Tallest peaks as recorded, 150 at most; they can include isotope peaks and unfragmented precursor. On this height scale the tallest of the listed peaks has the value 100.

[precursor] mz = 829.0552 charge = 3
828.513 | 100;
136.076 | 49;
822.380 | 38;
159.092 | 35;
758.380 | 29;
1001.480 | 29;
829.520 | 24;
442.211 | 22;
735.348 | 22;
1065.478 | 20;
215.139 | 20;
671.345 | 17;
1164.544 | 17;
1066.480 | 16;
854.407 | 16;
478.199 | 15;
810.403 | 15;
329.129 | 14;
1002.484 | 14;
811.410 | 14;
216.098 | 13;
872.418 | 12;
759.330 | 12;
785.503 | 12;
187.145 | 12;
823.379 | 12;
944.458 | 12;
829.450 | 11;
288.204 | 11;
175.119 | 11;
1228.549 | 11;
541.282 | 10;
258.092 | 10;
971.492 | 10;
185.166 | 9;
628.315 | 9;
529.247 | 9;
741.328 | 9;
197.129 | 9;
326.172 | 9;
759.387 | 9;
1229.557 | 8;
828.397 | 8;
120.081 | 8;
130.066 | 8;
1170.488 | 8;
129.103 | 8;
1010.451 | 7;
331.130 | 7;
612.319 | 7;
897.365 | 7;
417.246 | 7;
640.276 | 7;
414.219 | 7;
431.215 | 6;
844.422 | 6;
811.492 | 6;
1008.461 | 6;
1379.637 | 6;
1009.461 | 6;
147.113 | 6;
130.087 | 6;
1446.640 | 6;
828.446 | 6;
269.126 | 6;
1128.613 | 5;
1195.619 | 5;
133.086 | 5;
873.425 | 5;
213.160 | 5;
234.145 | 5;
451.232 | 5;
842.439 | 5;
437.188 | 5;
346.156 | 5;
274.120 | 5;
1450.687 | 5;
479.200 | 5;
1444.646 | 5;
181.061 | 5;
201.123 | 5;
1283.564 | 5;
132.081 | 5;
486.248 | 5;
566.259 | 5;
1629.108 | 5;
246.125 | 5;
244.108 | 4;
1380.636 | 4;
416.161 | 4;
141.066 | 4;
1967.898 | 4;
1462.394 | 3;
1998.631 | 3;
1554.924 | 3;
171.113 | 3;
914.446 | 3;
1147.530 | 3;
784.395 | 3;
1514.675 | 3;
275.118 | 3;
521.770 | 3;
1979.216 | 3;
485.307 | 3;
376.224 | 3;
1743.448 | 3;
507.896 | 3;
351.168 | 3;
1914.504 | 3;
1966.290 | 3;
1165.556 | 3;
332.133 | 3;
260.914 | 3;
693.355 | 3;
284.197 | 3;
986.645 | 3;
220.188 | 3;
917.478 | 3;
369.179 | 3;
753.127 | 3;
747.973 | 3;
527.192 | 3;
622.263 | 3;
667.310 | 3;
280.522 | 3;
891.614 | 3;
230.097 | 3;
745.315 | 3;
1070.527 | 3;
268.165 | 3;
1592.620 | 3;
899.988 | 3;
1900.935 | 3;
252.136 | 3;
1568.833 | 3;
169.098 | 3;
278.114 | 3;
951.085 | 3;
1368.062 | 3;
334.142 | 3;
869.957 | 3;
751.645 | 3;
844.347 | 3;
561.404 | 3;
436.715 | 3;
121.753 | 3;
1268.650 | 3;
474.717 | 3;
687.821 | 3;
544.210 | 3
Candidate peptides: {"LTESPC(+57.02)ALVASQYGWSGNM(+15.99)ERI": "firm, 99%"}
PTMs: carbamidomethylation on C6 and oxidation on M19
Formula: C106H165N29O36S2
Precursor error: +1.0 ppm
Protein's organism: Homo sapiens
Order not shown by the fragments: L1-T2, E3-S4, P5-A7, A10-Q12, G17-M19, R21-I22
Assignments: 136.076 is imm Y, 159.092 is imm W, 187.145 is a2, 197.129 is b2-H2O, 215.139 is b2, 284.197 is internal ALV, 288.204 is y2, 326.172 is b3-H2O, 329.129 is internal PC(+57.02)A, 416.161 is internal SPC(+57.02)A, 417.246 is y3, 431.215 is b4, 442.211 is internal PC(+57.02)AL, 541.282 is internal PC(+57.02)ALV, 612.319 is internal PC(+57.02)ALVA, 671.345 is y6-CH4SO, 735.348 is y6, 741.328 is b7-H2O, 758.380 is y7-CH4SO, 759.330 is b7, 759.387 is y7-CH4SO iso1, 822.380 is y7, 823.379 is y7 iso1, 844.422 is a8, 854.407 is b8-H2O, 872.418 is b8, 873.425 is b8 iso1, 944.458 is y8-CH4SO, 971.492 is b9, 1001.480 is y9-CH4SO, 1002.484 is y9-CH4SO iso1, 1008.461 is y8, 1009.461 is y8 iso1, 1065.478 is y9, 1066.480 is y9 iso1, 1164.544 is y10-CH4SO, 1165.556 is y10-CH4SO iso1, 1228.549 is y10, 1229.557 is y10 iso1, 1379.637 is y12-CH4SO, 1380.636 is y12-CH4SO iso1, 1514.675 is y13

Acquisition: Material from Homo sapiens was analysed. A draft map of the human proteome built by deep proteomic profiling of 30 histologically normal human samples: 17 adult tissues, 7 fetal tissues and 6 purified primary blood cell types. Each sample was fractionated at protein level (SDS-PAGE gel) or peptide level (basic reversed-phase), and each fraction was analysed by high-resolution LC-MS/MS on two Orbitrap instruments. Sample conditions: clinical group: histologically normal; time: fetal; material: liver; extract: basic reversed-phase peptide fractionation; method: basic reversed-phase fractionation, LTQ Orbitrap Elite; fraction: 18. The fragmentation method was HCD.